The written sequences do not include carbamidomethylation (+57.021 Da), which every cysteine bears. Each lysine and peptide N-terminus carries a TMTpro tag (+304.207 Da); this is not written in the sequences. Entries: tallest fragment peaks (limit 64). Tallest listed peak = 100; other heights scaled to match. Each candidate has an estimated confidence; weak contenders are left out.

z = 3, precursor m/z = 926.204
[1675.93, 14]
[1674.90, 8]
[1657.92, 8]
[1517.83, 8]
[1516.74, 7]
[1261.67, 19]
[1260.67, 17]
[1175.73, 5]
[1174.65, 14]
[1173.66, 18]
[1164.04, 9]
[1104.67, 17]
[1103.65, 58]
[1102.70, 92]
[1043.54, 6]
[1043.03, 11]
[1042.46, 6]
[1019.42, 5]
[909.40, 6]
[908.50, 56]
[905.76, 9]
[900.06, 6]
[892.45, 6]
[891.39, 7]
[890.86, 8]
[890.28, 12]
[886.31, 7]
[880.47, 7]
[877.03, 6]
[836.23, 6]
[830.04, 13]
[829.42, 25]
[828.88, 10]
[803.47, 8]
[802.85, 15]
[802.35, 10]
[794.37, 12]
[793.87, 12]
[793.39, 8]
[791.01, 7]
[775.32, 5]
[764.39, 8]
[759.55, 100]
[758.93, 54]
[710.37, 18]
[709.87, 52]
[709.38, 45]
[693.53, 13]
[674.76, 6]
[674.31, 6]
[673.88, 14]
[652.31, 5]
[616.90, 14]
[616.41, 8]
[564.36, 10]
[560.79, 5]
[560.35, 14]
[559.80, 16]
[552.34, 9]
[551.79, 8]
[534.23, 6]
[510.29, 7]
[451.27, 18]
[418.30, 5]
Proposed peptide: IPVFEEVLDAVSAPLQAEIK (confident)
Elemental formula: C116[13C]14H212N24[15N]4O37
Calculated monoisotopic mass: 2775.5919 Da
Matched intensity: 49%
Cleavages seen: 13 of 19
From protein: Glycerophosphoryl diester phosphodiesterase (KY5_0934, A0A291Q2W4)
Taxon: Streptomyces formicae
Precursor neutral mass: 2775.590 Da
Order not shown by the fragments: P2-E6, P14-Q16
Ion assignments: 418.30 b1, 451.27 y1, 510.29 b6²⁺, 552.34 y7²⁺, 559.80 b7²⁺, 564.36 y2, 616.41 b8²⁺, 673.88 b9²⁺, 693.53 y3, 709.87 b10²⁺, 758.93 b11²⁺, 764.39 y4, 793.39 b12-H2O²⁺, 802.85 b12²⁺, 828.88 b13-H2O²⁺, 830.04 y13²⁺, 1019.42 b6, 1043.03 b17²⁺, 1102.70 y7, 1103.65 y7 isotope, 1164.04 b19²⁺, 1173.66 y8, 1174.65 y8 isotope, 1260.67 y9, 1516.74 b11, 1674.90 b13

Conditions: Organism: Streptomyces formicae. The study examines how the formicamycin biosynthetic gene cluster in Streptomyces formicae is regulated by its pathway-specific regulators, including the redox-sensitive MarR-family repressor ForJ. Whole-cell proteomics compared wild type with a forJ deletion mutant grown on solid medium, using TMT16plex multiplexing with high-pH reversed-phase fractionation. Experimental condition: material: whole-cell biomass; medium: SFM agar; time: 5 days growth. Protease for the digest: trypsin. Acquisition details: instrument Orbitrap Eclipse, fragmentation CID. The fragment scans are low resolution (about ±0.5 m/z).